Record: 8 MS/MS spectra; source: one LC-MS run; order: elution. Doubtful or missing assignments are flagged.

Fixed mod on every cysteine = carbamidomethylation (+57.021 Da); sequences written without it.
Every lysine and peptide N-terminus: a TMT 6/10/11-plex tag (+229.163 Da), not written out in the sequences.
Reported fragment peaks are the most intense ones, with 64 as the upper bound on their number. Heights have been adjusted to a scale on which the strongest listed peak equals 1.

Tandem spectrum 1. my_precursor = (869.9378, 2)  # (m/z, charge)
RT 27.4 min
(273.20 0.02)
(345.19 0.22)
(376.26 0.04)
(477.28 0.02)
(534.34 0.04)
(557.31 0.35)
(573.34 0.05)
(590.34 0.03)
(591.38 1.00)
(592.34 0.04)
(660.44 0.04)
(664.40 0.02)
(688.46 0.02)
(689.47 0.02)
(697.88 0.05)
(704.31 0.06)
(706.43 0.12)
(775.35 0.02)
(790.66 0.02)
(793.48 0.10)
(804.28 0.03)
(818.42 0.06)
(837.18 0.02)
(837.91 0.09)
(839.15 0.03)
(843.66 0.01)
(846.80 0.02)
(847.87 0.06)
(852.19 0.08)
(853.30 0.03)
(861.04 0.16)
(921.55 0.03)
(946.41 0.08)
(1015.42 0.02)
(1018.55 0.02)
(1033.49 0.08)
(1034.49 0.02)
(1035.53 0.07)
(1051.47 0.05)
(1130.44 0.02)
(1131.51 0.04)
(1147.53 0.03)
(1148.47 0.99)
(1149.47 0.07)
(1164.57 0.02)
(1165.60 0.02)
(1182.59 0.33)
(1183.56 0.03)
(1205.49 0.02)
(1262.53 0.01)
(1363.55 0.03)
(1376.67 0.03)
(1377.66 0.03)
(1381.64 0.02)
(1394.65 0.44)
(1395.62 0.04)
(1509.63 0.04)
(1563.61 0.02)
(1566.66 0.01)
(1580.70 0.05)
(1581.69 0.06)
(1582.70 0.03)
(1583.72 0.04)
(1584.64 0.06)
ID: DPDFNQSN(+0.98)GGTK 99%
Bonds covered: 10 of 11; From protein: Ubiquitin carboxyl-terminal hydrolase 48 (USP48, Q86UV5); Residues the ladder does not order: P2-D3
Peak labels: 591.38 [y4]; 1148.47 [b8]; 1394.65 [y11]; 557.31 [b3]; 1182.59 [y9]; 345.19 [b1]; 861.04 [precursor-H2O^2]; 706.43 [y5]; 793.48 [y6]; 1033.49 [b7]; 946.41 [b6]; 1149.47 [b8+i]; 1035.53 [y8]; 704.31 [b4]; 818.42 [b5]; 573.34 [y4-H2O]; 697.88 [y11^2]; 376.26 [y1]; 1131.51 [b8-NH3]; 592.34 [y4+i]; 534.34 [y3]; 1395.62 [y11+i]; 1183.56 [y9+i]; 1363.55 [b11]; 921.55 [y7]; 1376.67 [y11-H2O]; 1205.49 [b9]; 1130.44 [b8-H2O]; 477.28 [y2]; 1165.60 [y9-NH3]; 1164.57 [y9-H2O]; 1034.49 [b7+i]; 1262.53 [b10]

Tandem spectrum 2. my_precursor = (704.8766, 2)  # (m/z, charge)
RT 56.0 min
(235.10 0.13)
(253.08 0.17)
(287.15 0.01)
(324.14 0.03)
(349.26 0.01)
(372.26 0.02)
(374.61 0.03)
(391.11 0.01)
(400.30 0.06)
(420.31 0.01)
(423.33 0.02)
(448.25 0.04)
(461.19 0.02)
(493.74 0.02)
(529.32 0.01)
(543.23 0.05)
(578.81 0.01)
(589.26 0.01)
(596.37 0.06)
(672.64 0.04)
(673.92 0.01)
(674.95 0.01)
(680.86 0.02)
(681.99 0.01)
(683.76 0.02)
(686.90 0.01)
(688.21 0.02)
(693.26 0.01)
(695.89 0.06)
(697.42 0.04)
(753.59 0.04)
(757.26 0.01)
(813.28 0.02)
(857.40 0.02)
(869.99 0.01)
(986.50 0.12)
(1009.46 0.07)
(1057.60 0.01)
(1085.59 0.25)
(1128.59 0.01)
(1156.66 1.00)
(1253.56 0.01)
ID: GLPVTCEVAPH 99%
Bonds covered: 7 of 10; From protein: Multifunctional protein CAD (CAD, P27708); Residues the ladder does not order: G1-L2, P3-V4, P10-H11
Peak labels: 1156.66 [b9]; 1085.59 [b8]; 253.08 [y2]; 235.10 [y2-H2O]; 986.50 [b7]; 1009.46 [y9]; 596.37 [b4]; 695.89 [precursor-H2O^2]; 400.30 [b2]; 697.42 [b5]; 324.14 [y3]; 857.40 [b6]

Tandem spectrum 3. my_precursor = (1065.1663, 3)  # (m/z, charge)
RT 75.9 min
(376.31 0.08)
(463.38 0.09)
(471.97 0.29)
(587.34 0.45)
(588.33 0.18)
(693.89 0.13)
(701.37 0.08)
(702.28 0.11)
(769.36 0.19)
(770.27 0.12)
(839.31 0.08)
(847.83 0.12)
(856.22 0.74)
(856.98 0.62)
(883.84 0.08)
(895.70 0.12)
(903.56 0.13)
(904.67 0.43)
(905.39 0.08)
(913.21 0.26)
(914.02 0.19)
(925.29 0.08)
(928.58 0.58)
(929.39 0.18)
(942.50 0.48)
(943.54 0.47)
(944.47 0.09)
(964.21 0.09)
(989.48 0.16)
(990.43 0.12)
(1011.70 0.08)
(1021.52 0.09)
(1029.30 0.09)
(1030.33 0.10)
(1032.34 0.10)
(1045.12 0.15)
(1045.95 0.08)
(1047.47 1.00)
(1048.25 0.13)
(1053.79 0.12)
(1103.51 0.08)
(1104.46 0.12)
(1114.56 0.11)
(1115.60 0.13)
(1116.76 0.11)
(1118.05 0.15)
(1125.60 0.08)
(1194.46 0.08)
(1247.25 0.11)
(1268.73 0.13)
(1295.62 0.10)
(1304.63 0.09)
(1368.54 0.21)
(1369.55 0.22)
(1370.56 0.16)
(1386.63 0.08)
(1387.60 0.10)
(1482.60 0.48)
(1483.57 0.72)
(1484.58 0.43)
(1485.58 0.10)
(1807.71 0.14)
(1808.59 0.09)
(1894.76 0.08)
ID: N(+0.98)DQDTWDYTNPNLSGQGDPGSNPNK 35%; or NDQDTWDYTNPN(+0.98)LSGQGDPGSNPNK 25%; or NDQDTWDYTN(+0.98)PNLSGQGDPGSNPNK 20%; or NDQDTWDYTNPNLSGQGDPGSNPNK selected as M+1 5%
From protein: Heterogeneous nuclear ribonucleoprotein L (HNRNPL, P14866)
Peak labels, taking the likeliest candidate: 856.22 [y15^2]; 1483.57 [b10]; 942.50 [y7]; 587.34 [y3]; 904.67 [b13^2]; 1484.58 [b10+i]; 471.97 [y7^2]; 913.21 [y16^2]; 1369.55 [b9]; 1370.56 [b9+i]; 1045.12 [y18^2]; 1807.71 [b13]; 693.89 [y12^2]; 847.83 [b12^2]; 1114.56 [y9]; 1247.25 [b21^2]; 1808.59 [b13+i]; 701.37 [y4]; 1386.63 [y12]; 376.31 [y1]; 1194.46 [b20-H2O^2]; 1894.76 [b14]

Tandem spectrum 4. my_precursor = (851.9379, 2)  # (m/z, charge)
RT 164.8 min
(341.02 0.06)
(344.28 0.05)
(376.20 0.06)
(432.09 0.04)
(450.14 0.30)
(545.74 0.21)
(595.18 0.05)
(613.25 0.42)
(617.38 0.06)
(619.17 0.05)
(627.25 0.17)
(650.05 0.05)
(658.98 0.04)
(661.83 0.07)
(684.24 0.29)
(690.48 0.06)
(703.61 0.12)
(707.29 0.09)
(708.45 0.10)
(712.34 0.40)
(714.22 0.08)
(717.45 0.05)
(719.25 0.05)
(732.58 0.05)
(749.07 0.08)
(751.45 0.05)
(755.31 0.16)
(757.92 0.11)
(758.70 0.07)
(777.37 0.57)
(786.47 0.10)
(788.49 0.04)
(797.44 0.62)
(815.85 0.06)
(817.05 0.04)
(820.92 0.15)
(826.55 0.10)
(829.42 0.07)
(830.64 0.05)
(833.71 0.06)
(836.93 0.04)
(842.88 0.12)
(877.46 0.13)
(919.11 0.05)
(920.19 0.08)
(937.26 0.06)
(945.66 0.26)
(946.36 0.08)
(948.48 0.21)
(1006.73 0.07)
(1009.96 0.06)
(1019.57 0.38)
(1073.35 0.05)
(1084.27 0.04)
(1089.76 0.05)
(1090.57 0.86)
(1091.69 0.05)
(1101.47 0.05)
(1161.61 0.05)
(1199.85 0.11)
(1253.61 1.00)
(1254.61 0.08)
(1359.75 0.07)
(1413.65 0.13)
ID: VGLTNYAAAYCTGL 99%
Bonds covered: 7 of 13; From protein: Large ribosomal subunit protein uL18 (RPL5, P46777); Residues the ladder does not order: V1-N5, T12-L14
Peak labels: 1253.61 [b10]; 1090.57 [b9]; 613.25 [y5]; 1019.57 [b8]; 450.14 [y4]; 684.24 [y6]; 948.48 [b7]; 755.31 [y7]; 1413.65 [b11]; 877.46 [b6]; 842.88 [precursor-H2O^2]; 1254.61 [b10+i]; 714.22 [b5]; 595.18 [y5-H2O]; 1091.69 [b9+i]; 432.09 [y4-H2O]

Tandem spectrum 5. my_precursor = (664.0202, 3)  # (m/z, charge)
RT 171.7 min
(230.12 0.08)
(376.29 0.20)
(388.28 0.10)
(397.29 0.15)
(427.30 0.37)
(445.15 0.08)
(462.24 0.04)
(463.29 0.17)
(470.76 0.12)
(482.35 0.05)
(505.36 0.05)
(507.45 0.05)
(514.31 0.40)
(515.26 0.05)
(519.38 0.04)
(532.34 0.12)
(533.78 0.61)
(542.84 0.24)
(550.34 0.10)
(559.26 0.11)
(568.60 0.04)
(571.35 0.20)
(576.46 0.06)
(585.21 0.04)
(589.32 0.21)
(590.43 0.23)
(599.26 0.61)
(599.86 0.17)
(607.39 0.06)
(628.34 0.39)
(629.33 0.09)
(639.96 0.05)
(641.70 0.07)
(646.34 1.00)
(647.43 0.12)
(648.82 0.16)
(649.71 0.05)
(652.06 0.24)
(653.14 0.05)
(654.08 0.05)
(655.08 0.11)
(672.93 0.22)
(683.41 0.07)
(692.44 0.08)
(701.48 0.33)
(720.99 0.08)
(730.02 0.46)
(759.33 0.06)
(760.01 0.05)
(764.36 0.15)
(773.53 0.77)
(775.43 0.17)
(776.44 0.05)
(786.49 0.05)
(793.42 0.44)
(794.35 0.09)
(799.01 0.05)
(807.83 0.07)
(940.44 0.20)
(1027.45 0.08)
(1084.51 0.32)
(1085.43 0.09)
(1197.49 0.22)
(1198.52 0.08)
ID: no confident match

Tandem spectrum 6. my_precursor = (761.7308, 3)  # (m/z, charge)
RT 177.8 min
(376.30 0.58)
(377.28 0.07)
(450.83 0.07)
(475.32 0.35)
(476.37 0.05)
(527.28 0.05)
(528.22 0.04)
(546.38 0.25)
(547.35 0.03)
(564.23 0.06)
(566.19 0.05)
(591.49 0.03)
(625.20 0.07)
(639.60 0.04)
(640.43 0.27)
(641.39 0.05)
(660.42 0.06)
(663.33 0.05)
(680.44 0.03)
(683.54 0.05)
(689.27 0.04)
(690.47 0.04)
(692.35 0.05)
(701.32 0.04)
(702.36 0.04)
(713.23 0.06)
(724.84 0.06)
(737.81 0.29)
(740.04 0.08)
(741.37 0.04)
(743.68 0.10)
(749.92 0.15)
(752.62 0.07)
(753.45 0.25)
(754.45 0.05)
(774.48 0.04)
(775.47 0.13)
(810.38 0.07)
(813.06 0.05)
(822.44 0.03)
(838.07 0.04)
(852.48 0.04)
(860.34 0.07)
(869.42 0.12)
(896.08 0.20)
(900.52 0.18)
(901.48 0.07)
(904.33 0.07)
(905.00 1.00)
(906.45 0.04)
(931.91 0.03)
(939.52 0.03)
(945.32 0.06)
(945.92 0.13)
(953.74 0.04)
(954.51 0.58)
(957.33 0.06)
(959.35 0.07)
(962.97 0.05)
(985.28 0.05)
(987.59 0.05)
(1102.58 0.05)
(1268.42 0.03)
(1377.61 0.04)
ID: SPLIIFSDCDMN(+0.98)NAVK 85%; or SPLIIFSDCDMNN(+0.98)AVK 10%
The peaks do not settle the modification site.
Bonds covered: 12 of 15; From protein: 4-trimethylaminobutyraldehyde dehydrogenase (ALDH9A1, P49189); Residues the ladder does not order: S1-L3, C9-D10
Peak labels, taking the likeliest candidate: 905.00 [b14^2]; 376.30 [y1]; 954.51 [b15^2]; 475.32 [y2]; 640.43 [b4]; 753.45 [b5]; 546.38 [y3]; 896.08 [b14-H2O^2]; 900.52 [b6]; 775.47 [y5]; 945.92 [b15-H2O^2 or b15-NH3^2]; 869.42 [b13^2]; 901.48 [b6+i]; 377.28 [y1+i]; 660.42 [y4]; 1102.58 [b8]; 527.28 [b3]; 476.37 [y2+i]; 692.35 [y10^2]; 987.59 [b7]; 754.45 [b5+i]; 641.39 [b4+i]; 1377.61 [b10]; 906.45 [y6]; 591.49 [y8^2]; 822.44 [y12^2]; 547.35 [y3+i]

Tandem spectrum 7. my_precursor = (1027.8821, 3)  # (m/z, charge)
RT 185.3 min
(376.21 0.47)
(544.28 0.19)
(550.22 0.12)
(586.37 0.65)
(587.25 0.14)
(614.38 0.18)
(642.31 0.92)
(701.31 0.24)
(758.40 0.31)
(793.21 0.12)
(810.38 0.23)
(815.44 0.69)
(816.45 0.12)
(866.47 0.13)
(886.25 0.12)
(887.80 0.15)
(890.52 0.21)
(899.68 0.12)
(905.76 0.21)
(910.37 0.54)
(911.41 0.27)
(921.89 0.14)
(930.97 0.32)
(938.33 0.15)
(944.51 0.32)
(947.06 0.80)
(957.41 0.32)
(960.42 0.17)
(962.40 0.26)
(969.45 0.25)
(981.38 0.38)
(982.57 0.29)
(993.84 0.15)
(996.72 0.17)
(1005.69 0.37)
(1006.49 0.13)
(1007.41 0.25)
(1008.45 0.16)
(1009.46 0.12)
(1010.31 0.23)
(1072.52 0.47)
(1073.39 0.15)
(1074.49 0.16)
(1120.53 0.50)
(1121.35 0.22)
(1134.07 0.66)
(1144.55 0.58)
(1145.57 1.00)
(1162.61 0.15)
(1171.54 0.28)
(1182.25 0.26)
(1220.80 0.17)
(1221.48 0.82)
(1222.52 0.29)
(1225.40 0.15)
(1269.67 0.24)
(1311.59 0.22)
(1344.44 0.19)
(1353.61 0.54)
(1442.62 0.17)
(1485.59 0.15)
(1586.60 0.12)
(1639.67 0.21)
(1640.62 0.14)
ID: AGGAGVPAFYTPTGYGTLVQEGGS(+27.99)PIK 85%
Bonds covered: 15 of 26; From protein: Succinyl-CoA:3-ketoacid coenzyme A transferase 1, mitochondrial (OXCT1, P55809); Residues the ladder does not order: A1-V6, P7-A8, P12-Y15, G16-T17, P25-I26
Peak labels: 642.31 [b6]; 1221.48 [b11]; 947.06 [b18-H2O^2]; 815.44 [y6]; 1134.07 [b21^2]; 586.37 [y3]; 1353.61 [b26^2]; 1120.53 [b10]; 376.21 [y1]; 1072.52 [y8]; 981.38 [y17^2]; 1005.69 [b19^2]; 930.97 [y16^2]; 944.51 [y7]; 957.41 [b9]; 758.40 [y5]; 1222.52 [b11+i]; 1171.54 [y9]; 1182.25 [b23-H2O^2]; 701.31 [y4]; 810.38 [b8]; 1121.35 [b10+i]; 1639.67 [b15]; 890.52 [b17-H2O^2]; 1442.62 [y12]; 1220.80 [y21^2]; 1073.39 [y8+i]; 1162.61 [b22^2]; 587.25 [y3+i]; 921.89 [y16-H2O^2]; 1640.62 [b15+i]; 899.68 [b17^2]; 816.45 [y6+i]

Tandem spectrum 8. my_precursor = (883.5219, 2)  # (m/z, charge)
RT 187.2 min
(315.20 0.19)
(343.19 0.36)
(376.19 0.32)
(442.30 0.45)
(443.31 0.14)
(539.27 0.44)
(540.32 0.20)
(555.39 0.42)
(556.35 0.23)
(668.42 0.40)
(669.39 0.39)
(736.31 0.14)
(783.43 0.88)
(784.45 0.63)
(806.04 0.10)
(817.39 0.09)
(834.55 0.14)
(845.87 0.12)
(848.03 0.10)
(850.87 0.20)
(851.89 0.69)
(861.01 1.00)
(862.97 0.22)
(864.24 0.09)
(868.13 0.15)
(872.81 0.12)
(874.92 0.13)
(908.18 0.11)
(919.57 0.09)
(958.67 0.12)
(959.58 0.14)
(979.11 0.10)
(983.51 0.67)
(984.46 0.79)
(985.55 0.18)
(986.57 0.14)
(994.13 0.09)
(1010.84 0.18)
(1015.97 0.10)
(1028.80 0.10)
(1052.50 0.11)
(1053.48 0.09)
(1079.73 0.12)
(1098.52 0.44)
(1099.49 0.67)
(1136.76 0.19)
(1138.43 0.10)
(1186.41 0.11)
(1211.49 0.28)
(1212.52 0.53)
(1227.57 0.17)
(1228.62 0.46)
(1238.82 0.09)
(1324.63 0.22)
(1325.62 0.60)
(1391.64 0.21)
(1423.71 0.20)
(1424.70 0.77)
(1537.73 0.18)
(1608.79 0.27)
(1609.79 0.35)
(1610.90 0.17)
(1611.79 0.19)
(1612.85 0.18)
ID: IVLLDS(+27.99)SLEYK 75%; or IVLLDSS(+27.99)LEYK 15%
The peaks do not settle the modification site.
From protein: T-complex protein 1 subunit gamma (CCT3, P49368)
Peak labels, taking the likeliest candidate: 783.43 [b5]; 983.51 [y6]; 442.30 [b2]; 1098.52 [y7]; 539.27 [y2]; 555.39 [b3]; 668.42 [b4]; 343.19 [b1]; 376.19 [y1]; 1211.49 [y8]; 1324.63 [y9]; 1423.71 [y10]; 540.32 [y2+i]; 315.20 [a1]; 985.55 [b7]; 1227.57 [b9]; 443.31 [b2+i]

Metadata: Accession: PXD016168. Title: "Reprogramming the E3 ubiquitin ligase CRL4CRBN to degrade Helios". The material is from Homo sapiens. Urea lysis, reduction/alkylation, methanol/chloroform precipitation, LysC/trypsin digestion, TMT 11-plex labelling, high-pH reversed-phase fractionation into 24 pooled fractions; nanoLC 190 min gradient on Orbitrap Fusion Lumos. Sample conditions: run type: fraction series; strain: Jurkat; material: cells; health: T-cell acute lymphoblastic leukemia cell line; time: 4 hours; tmt channels: vehicle (DMSO) x3, ALV1 1 µM, ALV2 1 µM; fraction: 4. For digestion, trypsin was used. Note that the data were acquired on Orbitrap Fusion Lumos with CID fragmentation. Low-resolution MS/MS; allow 0.5 m/z on fragment masses.